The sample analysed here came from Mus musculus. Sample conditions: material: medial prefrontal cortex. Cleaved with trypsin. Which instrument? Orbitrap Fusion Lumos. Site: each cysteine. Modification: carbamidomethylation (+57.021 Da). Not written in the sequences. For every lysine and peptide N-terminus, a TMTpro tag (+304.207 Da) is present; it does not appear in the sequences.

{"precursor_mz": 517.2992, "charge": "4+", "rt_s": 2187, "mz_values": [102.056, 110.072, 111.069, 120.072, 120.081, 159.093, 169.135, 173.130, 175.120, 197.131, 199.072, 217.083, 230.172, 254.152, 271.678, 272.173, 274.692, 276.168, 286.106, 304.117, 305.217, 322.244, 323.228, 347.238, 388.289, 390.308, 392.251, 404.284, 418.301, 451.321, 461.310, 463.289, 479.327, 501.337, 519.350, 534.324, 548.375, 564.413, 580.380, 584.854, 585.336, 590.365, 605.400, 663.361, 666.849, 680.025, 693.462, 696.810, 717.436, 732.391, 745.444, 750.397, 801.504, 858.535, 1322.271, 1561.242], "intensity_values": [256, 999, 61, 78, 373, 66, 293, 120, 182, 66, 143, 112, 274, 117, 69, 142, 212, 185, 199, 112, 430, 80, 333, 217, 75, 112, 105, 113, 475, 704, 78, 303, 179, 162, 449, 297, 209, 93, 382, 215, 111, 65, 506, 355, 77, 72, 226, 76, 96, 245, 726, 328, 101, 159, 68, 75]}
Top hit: SAAESISESVPVGPK
Confidence: 0.99
Chemical formula: C78[13C]14H154N18[15N]4O30; Theoretical neutral mass: 2065.1552 Da; Explained intensity: 36%; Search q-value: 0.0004; Protein: Ubiquitin carboxyl-terminal hydrolase 5 (Usp5, P56399); Location: 779-793; Organism: Mus musculus; Residues the ladder does not order: I6-V10, P11-V12
Matched peaks: y1 451.321, y2 548.375, y2 2+ 274.692, y3 605.400, y5 801.504, b1 392.251, b2 463.289, b3 534.324, b4 663.361, b5 750.397, b5-H2O 732.391, int. PVG 254.152, int. SES-H2O 286.106, int. SES 304.117, imm. E 102.056, intact tag 305.217